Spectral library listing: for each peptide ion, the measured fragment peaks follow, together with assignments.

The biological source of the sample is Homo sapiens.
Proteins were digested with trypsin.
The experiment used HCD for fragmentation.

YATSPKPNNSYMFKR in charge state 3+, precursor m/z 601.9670
119.050 ... 24 | 122.770 ... 27 | 129.103 ... 172 | 130.087 ... 30 | 131.083 ... 306 |
136.077 ... 738 <Imm-Y> | 147.114 ... 72 | 159.077 ... 281 | 175.121 ... 148 <y1> | 199.109 ... 32 |
207.114 ... 999 <a2> | 213.125 ... 93 | 219.116 ... 37 | 226.156 ... 278 <int(PK)> | 235.110 ... 484 <b2> |
258.146 ... 97 | 294.953 ... 70 | 303.786 ... 35 | 313.023 ... 40 | 313.186 ... 37 <int(SPK)> |
333.177 ... 53 | 336.158 ... 54 <b3> | 385.048 ... 61 | 405.177 ... 66 <b4-18> | 450.284 ... 161 <y3> |
536.016 ... 51 | 551.309 ... 43 | 581.326 ... 194 <y4> | 734.874 ... 66 <y12^2> | 744.386 ... 195 <y5> |
746.387 ... 65 | 750.180 ... 74 | 764.894 ... 68 | 785.396 ... 185 <y13^2> | 823.942 ... 70 |
976.288 ... 55 | 1156.561 ... 226 <y9> | 1157.582 ... 77
Reliability: fairly high

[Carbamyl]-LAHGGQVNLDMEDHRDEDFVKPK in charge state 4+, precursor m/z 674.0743
129.102 ... 305 <a1> | 130.086 ... 20 <y1-17> | 131.118 ... 26 | 147.113 ... 64 <y1> | 157.097 ... 51 <b1> |
158.092 ... 18 | 175.119 ... 164 | 183.113 ... 22 | 200.139 ... 38 <a2> | 214.118 ... 34 |
225.123 ... 27 | 226.155 ... 162 <y2-18> | 228.134 ... 19 <b2> | 228.170 ... 18 | 233.165 ... 17 |
242.150 ... 102 | 244.165 ... 619 <y2> | 261.160 ... 38 | 268.650 ... 20 | 269.124 ... 18 |
270.181 ... 35 | 287.135 ... 45 | 290.153 ... 21 | 304.150 ... 30 <b6^2> | 309.671 ... 20 |
322.187 ... 18 | 332.197 ... 204 | 337.197 ... 25 <a3> | 343.234 ... 26 | 353.218 ... 41 |
353.685 ... 34 <b7^2> | 354.250 ... 20 <y3-18> | 361.200 ... 21 | 365.193 ... 64 <b3> | 370.172 ... 21 |
371.229 ... 18 | 372.260 ... 74 <y3> | 380.167 ... 30 <int(HGGQ)> | 380.689 ... 18 | 388.182 ... 100 |
403.270 ... 43 | 422.215 ... 28 <b4> | 431.265 ... 42 | 451.204 ... 29 | 479.236 ... 82 <b5> |
482.261 ... 27 | 496.262 ... 90 | 501.267 ... 68 | 514.691 ... 21 | 564.288 ... 61 |
572.704 ... 25 | 579.298 ... 50 <a6> | 590.267 ... 23 <b6-17> | 593.280 ... 23 | 605.277 ... 25 |
607.295 ... 338 <b6> | 614.351 ... 30 | 618.396 ... 35 <y5> | 630.357 ... 42 | 631.377 ... 848 |
635.831 ... 86 <y10^2> | 639.343 ... 17 | 645.737 ... 37 | 653.263 ... 26 | 656.375 ... 41 |
657.356 ... 999 | 663.357 ... 22 | 664.315 ... 20 | 693.343 ... 39 <y11^2> | 706.365 ... 126 <b7> |
757.866 ... 45 <y12^2> | 759.304 ... 17 | 777.401 ... 17 | 792.411 ... 17 <a8> | 800.328 ... 18 |
820.406 ... 115 <b8> | 823.385 ... 75 <y13^2> | 843.513 ... 66 | 864.380 ... 54 | 872.396 ... 20 |
880.898 ... 109 <y14^2> | 899.398 ... 16 | 937.438 ... 22 <y15^2> | 937.945 ... 51 | 975.410 ... 29 |
992.436 ... 40 | 994.460 ... 27 <y16^2> | 999.944 ... 20 | 1000.446 ... 32 | 1027.493 ... 91 |
1057.645 ... 27 | 1105.521 ... 69 | 1161.082 ... 17 | 1272.575 ... 17 | 1389.541 ... 19 |
1390.543 ... 25 | 1402.605 ... 28 | 1517.638 ... 44 | 1518.635 ... 47 | 1630.717 ... 26
Reliability: high

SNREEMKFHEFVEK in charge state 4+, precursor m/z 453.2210
102.056 ... 638 <Imm-E> | 104.054 ... 233 <Imm-M> | 110.072 ... 334 <Imm-H> | 115.050 ... 35 | 120.081 ... 885 <Imm-F> |
129.103 ... 999 <y1-18> | 129.112 ... 36 <Imm-R> | 130.050 ... 46 | 130.087 ... 565 <y1-17> | 136.076 ... 113 |
147.113 ... 541 <y1> | 148.061 ... 38 | 157.061 ... 69 | 175.119 ... 89 | 199.181 ... 95 |
201.124 ... 37 <int(VE-28)> | 202.083 ... 45 <b2> | 219.150 ... 100 <int(FV-28)> | 229.118 ... 38 <int(VE)> | 230.119 ... 108 |
231.113 ... 74 | 233.164 ... 69 | 235.604 ... 34 <b4-17^2> | 240.135 ... 168 | 247.146 ... 42 <int(FV)> |
258.144 ... 408 <y2-18> | 267.109 ... 75 <int(HE)> | 276.155 ... 300 <y2> | 277.119 ... 121 <int(EF)> | 285.135 ... 115 <int(FH)> |
308.635 ... 46 <b5^2> | 336.158 ... 80 | 339.075 ... 84 | 358.180 ... 127 <b3> | 375.224 ... 277 <y3> |
377.852 ... 92 | 378.186 ... 96 | 387.183 ... 109 <b9^3> | 394.701 ... 144 <y6^2> | 398.871 ... 238 <y9^3> |
414.177 ... 89 <int(FHE)> | 414.235 ... 46 | 415.869 ... 40 | 420.866 ... 80 | 430.196 ... 246 <b10^3> |
435.883 ... 41 | 444.464 ... 42 | 444.712 ... 80 | 448.717 ... 147 <p-18^4> | 448.967 ... 267 <p-17^4> |
449.217 ... 182 <p-17^4 13C> | 459.230 ... 91 <y7-18^2> | 465.236 ... 36 | 468.236 ... 250 <y7^2> | 469.887 ... 178 |
479.219 ... 143 <b11^3> | 479.554 ... 151 <b11^3 13C> | 484.224 ... 127 | 487.226 ... 182 <b4> | 502.736 ... 85 <b8-18^2> |
502.911 ... 107 | 503.242 ... 114 | 512.244 ... 34 <b12^3> | 522.293 ... 319 <y4> | 522.759 ... 40 |
532.283 ... 209 <y8^2> | 536.935 ... 90 <y12^3> | 555.590 ... 88 | 561.257 ... 73 | 566.272 ... 317 |
568.939 ... 43 | 569.276 ... 90 | 571.263 ... 102 <b9-18^2> | 571.759 ... 119 <b9-17^2> | 574.947 ... 203 <y13^3> |
575.282 ... 358 <y13^3 13C> | 578.605 ... 44 | 580.270 ... 699 <b9^2> | 588.273 ... 135 <a5> | 597.799 ... 107 <y9^2> |
599.243 ... 35 <b5-17> | 616.269 ... 508 <b5> | 630.792 ... 94 | 644.399 ... 71 | 644.791 ... 351 <b10^2> |
651.339 ... 190 <y5> | 660.297 ... 35 | 677.380 ... 35 | 678.381 ... 85 | 704.326 ... 35 |
709.813 ... 108 <b11-17^2> | 710.326 ... 35 | 718.324 ... 190 <b11^2> | 747.308 ... 106 <b6> | 767.855 ... 105 <b12^2> |
768.356 ... 115 <b12^2 13C> | 788.392 ... 164 <y6> | 789.383 ... 93 | 917.445 ... 43 <y7-18> | 935.458 ... 106 <y7>
Reliability: high